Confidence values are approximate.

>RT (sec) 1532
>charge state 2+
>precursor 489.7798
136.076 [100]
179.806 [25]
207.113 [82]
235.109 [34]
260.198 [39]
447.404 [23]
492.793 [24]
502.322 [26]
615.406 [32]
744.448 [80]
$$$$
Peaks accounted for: 260.198 y2, 502.322 y4, 615.406 y5, 744.448 y6, 235.109 b2, 207.113 a2, 136.076 immonium Y
Putative peptide: AYELIEIK - near certain, 99%
Modified residues: none
Formula: C46H75N9O14
Explained intensity: 85%
Backbone bonds with an ion: 4 of 7
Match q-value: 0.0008
Species: Eubacterium maltosivorans
Measured neutral mass: 977.545 Da

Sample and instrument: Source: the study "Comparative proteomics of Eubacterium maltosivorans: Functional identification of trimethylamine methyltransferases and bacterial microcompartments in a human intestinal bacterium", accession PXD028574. Sample source (organism): Eubacterium maltosivorans. Sample conditions: material: cells; medium: basal medium with 2.5 g/L peptone and 2.5 g/L yeast extract; treatment: betaine; dose: 20 mM; time: late exponential phase. The peptides come from proteins digested with trypsin. The peptide ions were fragmented by HCD; the mass spectrometer was Orbitrap Exploris 480.